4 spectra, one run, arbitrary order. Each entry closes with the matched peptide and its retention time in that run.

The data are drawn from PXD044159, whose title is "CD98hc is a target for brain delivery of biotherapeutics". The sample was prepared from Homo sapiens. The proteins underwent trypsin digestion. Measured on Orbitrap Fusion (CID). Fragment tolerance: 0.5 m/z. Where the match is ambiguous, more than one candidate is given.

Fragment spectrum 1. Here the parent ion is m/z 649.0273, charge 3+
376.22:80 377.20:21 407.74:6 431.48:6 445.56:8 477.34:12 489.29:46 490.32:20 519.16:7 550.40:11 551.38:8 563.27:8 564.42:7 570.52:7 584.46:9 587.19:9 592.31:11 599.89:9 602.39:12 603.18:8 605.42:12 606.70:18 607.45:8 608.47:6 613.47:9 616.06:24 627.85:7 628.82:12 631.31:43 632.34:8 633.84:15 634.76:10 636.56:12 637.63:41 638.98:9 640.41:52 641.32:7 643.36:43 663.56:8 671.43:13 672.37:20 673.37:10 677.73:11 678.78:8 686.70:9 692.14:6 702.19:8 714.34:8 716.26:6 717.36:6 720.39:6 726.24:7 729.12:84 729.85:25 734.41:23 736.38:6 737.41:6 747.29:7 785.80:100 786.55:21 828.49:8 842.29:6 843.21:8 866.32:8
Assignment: (tmt)-EEWPALGDSEILK(tmt)
How sure: 98%
Could also be: none close
Assignments: 376.22 = y1; 377.20 = y1 isotope; 489.29 = y2; 490.32 = y2 isotope; 602.39 = y3; 636.56 = y10++; 643.36 = prec-H2O+++; 672.37 = b10++; 729.12 = b11++; 785.80 = b12++; 842.29 = b5
tR = 148.6 min

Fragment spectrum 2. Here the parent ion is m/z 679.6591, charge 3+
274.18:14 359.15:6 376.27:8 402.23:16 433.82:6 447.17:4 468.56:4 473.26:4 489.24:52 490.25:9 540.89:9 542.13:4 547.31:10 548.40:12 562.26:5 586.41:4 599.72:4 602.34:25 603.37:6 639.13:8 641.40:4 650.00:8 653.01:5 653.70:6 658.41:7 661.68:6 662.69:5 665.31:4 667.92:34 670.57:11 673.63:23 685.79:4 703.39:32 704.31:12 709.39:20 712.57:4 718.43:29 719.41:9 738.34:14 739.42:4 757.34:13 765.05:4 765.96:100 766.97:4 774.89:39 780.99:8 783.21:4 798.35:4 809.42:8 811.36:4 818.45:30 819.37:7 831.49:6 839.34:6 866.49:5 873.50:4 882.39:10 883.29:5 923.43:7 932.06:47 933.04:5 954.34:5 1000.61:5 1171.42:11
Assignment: (tmt)-YDMVTDC(cam)GYTISQVR
How sure: 99%
Could also be: none close
Assignments: 274.18 = y2; 402.23 = y3; 433.82 = y7++; 489.24 = y4; 586.41 = b8++; 599.72 = y10++; 602.34 = y5; 603.37 = y5 isotope; 667.92 = b9++; 673.63 = prec-H2O+++; 703.39 = y6; 704.31 = y6 isotope; 709.39 = b10-H2O++; 718.43 = b10++; 738.34 = b4; 739.42 = b4 isotope; 774.89 = b11++; 809.42 = b12-H2O++; 811.36 = a5; 818.45 = b12++; 839.34 = b5; 866.49 = y7; 873.50 = b13-H2O++; 882.39 = b13++; 923.43 = y8; 932.06 = b14++; 954.34 = b6; 1171.42 = b8
tR = 97.4 min

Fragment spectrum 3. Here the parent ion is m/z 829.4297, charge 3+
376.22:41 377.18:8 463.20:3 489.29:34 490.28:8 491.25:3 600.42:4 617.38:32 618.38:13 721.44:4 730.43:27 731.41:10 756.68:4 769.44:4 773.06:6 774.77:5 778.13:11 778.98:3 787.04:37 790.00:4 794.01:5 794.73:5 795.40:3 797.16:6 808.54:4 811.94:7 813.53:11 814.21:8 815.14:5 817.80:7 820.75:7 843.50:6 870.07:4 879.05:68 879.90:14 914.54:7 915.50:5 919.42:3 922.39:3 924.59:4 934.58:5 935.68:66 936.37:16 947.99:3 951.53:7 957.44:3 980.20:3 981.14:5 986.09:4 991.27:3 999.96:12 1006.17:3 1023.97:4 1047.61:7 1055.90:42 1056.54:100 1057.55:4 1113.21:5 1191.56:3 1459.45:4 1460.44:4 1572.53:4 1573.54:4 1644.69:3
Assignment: (tmt)-EFDDDTYDNDIALLQLK(tmt)
How sure: 99%
Could also be: none close
Assignments: 376.22 = y1; 377.18 = y1 isotope; 489.29 = y2; 490.28 = y2 isotope; 600.42 = y3-NH3; 617.38 = y3; 618.38 = y3 isotope; 730.43 = y4; 731.41 = y4 isotope; 778.13 = b11-H2O++ or b11-NH3++; 787.04 = b11++; 813.53 = b12-H2O++; 843.50 = y5; 879.05 = b13++; 914.54 = y6; 915.50 = y6 isotope; 935.68 = b14++; 999.96 = b15++; 1055.90 = b16++; 1459.45 = b10; 1460.44 = b10 isotope; 1572.53 = b11; 1573.54 = b11 isotope
tR = 171.1 min

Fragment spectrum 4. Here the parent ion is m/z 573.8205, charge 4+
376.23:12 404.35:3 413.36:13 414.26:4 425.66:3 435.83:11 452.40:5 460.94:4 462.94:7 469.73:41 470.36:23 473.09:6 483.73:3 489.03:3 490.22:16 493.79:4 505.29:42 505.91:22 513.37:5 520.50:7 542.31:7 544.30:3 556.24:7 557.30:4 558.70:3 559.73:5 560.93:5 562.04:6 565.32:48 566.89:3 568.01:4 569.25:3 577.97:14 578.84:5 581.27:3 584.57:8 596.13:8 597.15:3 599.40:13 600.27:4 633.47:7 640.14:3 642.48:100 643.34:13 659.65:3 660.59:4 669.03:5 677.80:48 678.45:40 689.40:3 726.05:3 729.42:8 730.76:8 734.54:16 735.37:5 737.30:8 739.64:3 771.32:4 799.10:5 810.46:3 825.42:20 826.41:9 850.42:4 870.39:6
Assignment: (tmt)-LAQGPELAEDDANLLHK(tmt)
How sure: 99%
Could also be: none close
Assignments: 376.23 = y1; 413.36 = b6++; 469.73 = b7++; 490.22 = y11+++; 505.29 = b8++; 513.37 = y2; 542.31 = b3; 565.32 = y13+++; 577.97 = y8++; 599.40 = b4; 600.27 = b4 isotope; 642.48 = y9++; 677.80 = y10++; 734.54 = y11++; 825.42 = b6; 826.41 = b6 isotope
tR = 114.3 min